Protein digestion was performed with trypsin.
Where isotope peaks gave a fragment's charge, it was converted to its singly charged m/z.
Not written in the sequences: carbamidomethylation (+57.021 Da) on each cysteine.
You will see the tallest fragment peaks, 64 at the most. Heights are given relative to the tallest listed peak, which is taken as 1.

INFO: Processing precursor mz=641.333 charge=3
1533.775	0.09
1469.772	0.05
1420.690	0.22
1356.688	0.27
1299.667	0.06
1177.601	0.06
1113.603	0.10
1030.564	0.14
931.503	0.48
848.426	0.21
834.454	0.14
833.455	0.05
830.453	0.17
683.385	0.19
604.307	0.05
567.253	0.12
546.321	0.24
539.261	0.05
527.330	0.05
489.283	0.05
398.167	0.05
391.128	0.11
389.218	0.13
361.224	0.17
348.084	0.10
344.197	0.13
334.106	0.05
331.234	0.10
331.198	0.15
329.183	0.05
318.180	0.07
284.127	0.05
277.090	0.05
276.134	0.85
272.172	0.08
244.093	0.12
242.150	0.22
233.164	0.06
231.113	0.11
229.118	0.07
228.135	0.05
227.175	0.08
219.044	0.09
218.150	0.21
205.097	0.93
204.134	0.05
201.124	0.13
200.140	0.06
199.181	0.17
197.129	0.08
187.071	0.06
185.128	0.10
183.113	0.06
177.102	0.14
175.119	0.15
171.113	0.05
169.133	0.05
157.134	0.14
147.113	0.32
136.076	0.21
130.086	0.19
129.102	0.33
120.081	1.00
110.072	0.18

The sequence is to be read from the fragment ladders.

The precursor appears at m/z 641.333 with charge 3+; its neutral mass is 1920.977 Da.

y ladder as read from the C-terminus, with water plus a proton (19.018) as the base:
y1 147.113: +128.095 = K
y2 218.150: +71.037 = A
y3 331.234: +113.084 = L/I
y5 546.321: +215.087 = a gap (could be N + T, or Q + S, in either order)
y6 683.385: +137.064 = H
y7 830.453: +147.068 = F
y8 931.503: +101.050 = T
y9 1030.564: +99.061 = V
y10 1177.601: +147.037 = M(+15.99)
y ion 1420.690: +243.089 = a gap (could be D + Q, or E + N, or G + W, in either order)
y ion 1533.775: +113.085 = L/I
From the last y ion up to MH+: 388.21 = unidentified residues

The b ladder begins at 1.007 (a proton) and is read from the N-terminus:
b2 205.097: +204.090 = a gap (could be F + G, in either order)
b3 276.134: +71.037 = A
b4 389.218: +113.084 = L/I

From these steps alone: [204.090 Da]ALL[243.089 Da]M[Oxidation]VTFH[215.087 Da]LAK. Mass does not tell L from I, so L stands for either.

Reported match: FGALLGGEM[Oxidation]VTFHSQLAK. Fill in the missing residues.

204.090 = FG (calculated 204.090)
243.089 = GGE (calculated 243.086)
215.087 = SQ (calculated 215.091)
Its calculated mass is 1920.977 Da, and the precursor gives 1920.977.

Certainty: 99%
Explained peaks: 147.113 is y1+ | 218.150 is y2+ | 331.234 is y3+ | 546.321 is y5+ | 683.385 is y6+ | 830.453 is y7+ | 931.503 is y8+ | 1030.564 is y9+ | 1177.601 is y10+ | 1420.690 is y13+ | 1533.775 is y14+ | 205.097 is b2+ | 276.134 is b3+ | 389.218 is b4+ | 129.102 is y1-H2O+ | 130.086 is y1-NH3+ | 200.140 is y2-H2O+ | 201.124 is y2-NH3+ | 1113.603 is y10-CH4SO+ | 1299.667 is y12-CH4SO+ | 1356.688 is y13-CH4SO+ | 1469.772 is y14-CH4SO+ | 177.102 is a2+ | 361.224 is a4+ | 157.134 is int. AL-CO | 171.113 is int. LG | 185.128 is int. AL | 187.071 is int. GE | 199.181 is int. LL-CO | 227.175 is int. LL | 228.135 is int. LGG | 242.150 is int. QL | 244.093 is int. GGE | 329.183 is int. SQL | 334.106 is int. GEM[Oxidation] | 391.128 is int. GGEM[Oxidation] | 110.072 is H immonium | 120.081 is F immonium